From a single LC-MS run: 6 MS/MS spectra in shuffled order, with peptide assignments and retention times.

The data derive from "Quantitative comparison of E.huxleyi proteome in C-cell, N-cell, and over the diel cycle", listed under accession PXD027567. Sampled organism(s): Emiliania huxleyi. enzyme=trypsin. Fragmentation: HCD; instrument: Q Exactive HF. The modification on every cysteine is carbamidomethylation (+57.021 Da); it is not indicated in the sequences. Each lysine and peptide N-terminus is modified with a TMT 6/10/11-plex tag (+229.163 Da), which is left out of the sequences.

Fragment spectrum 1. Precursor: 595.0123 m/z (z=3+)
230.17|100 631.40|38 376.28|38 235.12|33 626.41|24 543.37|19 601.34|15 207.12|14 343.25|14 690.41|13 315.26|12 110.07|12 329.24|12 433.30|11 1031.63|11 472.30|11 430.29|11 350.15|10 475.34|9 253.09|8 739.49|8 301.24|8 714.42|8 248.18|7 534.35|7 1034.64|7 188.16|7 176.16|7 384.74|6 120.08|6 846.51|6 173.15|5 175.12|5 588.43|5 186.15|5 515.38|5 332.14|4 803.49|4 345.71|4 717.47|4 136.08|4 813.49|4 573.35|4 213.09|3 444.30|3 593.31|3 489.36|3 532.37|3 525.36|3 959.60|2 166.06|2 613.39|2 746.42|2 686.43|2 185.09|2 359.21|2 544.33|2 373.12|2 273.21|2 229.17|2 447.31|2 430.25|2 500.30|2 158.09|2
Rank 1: VTIM[Oxidation]LPHDPTGK
ID confidence: confident
Fragment matches: imm H at 110.07 | intact tag at 230.17 | a1 at 301.24 | b1 at 329.24 | internal PHD at 350.15 | y1 at 376.28 | b2 at 430.29 | y2 at 433.30 | a3 at 515.38 | b3-H2O at 525.36 | y3 at 534.35 | b3 at 543.37 | y4-H2O at 613.39 | b4-CH4SO at 626.41 | y4 at 631.40 | b4 at 690.41 | b5-CH4SO at 739.49 | y5 at 746.42 | b5 at 803.49
tR = 131.7 min

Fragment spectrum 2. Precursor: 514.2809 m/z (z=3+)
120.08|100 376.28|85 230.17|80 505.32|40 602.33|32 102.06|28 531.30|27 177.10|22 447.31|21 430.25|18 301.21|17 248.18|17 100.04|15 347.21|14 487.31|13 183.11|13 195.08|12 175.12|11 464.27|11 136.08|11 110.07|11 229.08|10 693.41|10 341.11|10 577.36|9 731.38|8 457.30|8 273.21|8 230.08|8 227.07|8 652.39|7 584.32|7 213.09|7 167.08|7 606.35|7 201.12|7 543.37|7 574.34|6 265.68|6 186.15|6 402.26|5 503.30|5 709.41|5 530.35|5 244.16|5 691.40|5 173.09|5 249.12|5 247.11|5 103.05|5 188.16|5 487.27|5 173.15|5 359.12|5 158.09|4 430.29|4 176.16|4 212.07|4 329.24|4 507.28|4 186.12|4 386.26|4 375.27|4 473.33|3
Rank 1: AETAETGFEK
ID confidence: confident
Fragment matches: imm E at 102.06 | imm F at 120.08 | internal TA at 173.09 | intact tag at 230.17 | y2-H2O 2+ at 244.16 | a1 at 273.21 | b1 at 301.21 | y1 at 376.28 | a2 at 402.26 | b2 at 430.25 | y2-H2O at 487.31 | a3 at 503.30 | y2 at 505.32 | b3 at 531.30 | a4 at 574.34 | b4-H2O at 584.32 | b4 at 602.33 | y3 at 652.39 | y4-H2O at 691.40 | y4 at 709.41 | b5 at 731.38
tR = 72.0 min

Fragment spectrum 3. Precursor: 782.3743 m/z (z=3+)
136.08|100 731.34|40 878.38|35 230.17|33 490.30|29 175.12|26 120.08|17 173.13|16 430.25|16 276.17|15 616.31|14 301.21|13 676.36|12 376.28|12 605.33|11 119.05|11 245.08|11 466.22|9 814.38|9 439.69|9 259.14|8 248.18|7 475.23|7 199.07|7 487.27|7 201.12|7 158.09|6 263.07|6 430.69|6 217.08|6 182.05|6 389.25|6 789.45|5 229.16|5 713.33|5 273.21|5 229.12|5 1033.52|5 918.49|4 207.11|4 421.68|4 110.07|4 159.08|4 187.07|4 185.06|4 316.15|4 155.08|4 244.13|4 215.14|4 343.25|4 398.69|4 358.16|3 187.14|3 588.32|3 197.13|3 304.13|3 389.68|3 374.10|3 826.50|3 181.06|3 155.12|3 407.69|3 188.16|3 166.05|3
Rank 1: AEGEDM[Oxidation]YASIDELADTLTR
ID confidence: confident
Fragment matches: imm Y at 136.08 | y1-NH3 at 158.09 | internal AS at 159.08 | internal SI-CO at 173.13 | y1 at 175.12 | internal EG at 187.07 | internal TL-CO at 187.14 | internal TL-H2O at 197.13 | internal DT-H2O at 199.07 | internal SI at 201.12 | internal TL at 215.14 | internal DT at 217.08 | internal ID at 229.12 | intact tag at 230.17 | internal ED at 245.08 | y2-NH3 at 259.14 | internal DM[Oxidation] at 263.07 | a1 at 273.21 | y2 at 276.17 | b1 at 301.21 | internal SID at 316.15 | internal IDE at 358.16 | y3 at 389.25 | b2 at 430.25 | b3 at 487.27 | y4 at 490.30 | a4 at 588.32 | y5 at 605.33 | b4 at 616.31 | y6 at 676.36 | b5-H2O at 713.33 | b5 at 731.34 | y7 at 789.45 | b6-CH4SO at 814.38 | b6 at 878.38 | y8 at 918.49 | y9 at 1033.52
tR = 199.4 min

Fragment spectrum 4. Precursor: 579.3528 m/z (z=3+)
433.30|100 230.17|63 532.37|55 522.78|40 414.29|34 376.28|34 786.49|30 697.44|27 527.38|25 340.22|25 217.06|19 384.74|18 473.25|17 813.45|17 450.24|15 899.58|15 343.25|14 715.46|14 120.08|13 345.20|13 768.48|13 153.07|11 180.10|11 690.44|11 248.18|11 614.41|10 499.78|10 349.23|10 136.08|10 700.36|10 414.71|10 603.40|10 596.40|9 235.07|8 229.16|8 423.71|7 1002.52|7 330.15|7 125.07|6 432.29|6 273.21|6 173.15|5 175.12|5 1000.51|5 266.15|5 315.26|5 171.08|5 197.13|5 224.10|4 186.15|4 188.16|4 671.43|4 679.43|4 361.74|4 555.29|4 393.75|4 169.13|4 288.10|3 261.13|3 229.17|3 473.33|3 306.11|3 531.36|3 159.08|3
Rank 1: LAISTALM[Oxidation]SAVGK
ID confidence: confident
Fragment matches: internal SA at 159.08 | internal M[Oxidation]S-H2O at 217.06 | intact tag at 230.17 | internal M[Oxidation]S at 235.07 | internal LM[Oxidation] at 261.13 | internal M[Oxidation]SA-H2O at 288.10 | internal M[Oxidation]SA at 306.11 | a1 at 315.26 | b1 at 343.25 | y1 at 376.28 | b2 at 414.29 | y2 at 433.30 | b3 at 527.38 | y3 at 532.37 | b4-H2O at 596.40 | y4 at 603.40 | b4 at 614.41 | y5 at 690.44 | b5-H2O at 697.44 | b5 at 715.46 | b6-H2O at 768.48 | b6 at 786.49 | b7 at 899.58
tR = 191.2 min

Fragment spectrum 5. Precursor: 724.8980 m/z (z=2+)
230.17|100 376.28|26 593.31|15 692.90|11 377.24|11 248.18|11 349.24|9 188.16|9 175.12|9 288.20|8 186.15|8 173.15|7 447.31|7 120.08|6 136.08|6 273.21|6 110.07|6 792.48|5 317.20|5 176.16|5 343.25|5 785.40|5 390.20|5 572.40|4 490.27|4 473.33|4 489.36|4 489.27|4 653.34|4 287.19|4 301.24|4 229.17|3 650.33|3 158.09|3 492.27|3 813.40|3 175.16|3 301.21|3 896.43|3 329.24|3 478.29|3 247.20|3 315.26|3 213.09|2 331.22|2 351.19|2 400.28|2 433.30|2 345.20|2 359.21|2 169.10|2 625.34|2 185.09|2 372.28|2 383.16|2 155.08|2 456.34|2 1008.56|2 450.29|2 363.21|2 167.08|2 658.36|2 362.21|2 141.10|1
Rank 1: FTDGYM[Oxidation]IK
ID confidence: confident
Fragment matches: imm F at 120.08 | imm Y at 136.08 | intact tag at 230.17 | a1 at 349.24 | y1 at 376.28 | b1 at 377.24 | a2 at 450.29 | b2 at 478.29 | y2 at 489.36 | y3-CH4SO at 572.40 | b3 at 593.31 | b4 at 650.33 | prec-CH4SO 2+ at 692.90 | a5 at 785.40 | y5-CH4SO at 792.48 | b5 at 813.40 | b6-CH4SO at 896.43 | y7-CH4SO at 1008.56
tR = 126.4 min

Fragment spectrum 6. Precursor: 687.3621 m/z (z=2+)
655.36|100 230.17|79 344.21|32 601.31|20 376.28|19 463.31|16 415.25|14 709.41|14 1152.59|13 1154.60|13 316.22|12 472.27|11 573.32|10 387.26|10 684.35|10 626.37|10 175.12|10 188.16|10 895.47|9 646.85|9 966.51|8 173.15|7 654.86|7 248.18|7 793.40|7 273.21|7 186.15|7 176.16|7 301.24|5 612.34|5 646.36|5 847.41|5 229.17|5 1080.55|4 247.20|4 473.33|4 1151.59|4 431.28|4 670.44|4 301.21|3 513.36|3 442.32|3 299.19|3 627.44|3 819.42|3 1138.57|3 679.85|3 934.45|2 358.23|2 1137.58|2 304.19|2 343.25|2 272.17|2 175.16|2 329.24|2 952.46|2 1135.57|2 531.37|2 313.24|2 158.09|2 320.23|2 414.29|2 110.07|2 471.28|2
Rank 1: NAGEM[Oxidation]YSK
ID confidence: confident
Fragment matches: intact tag at 230.17 | a1 at 316.22 | b1 at 344.21 | y1 at 376.28 | a2 at 387.26 | b2 at 415.25 | y2 at 463.31 | b3 at 472.27 | a4 at 573.32 | b4 at 601.31 | y3 at 626.37 | prec-CH4SO 2+ at 655.36 | b5-CH4SO at 684.35 | y4-CH4SO at 709.41 | b6-CH4SO at 847.41 | y6-CH4SO at 895.47 | b7-CH4SO at 934.45 | y7-CH4SO at 966.51
tR = 26.7 min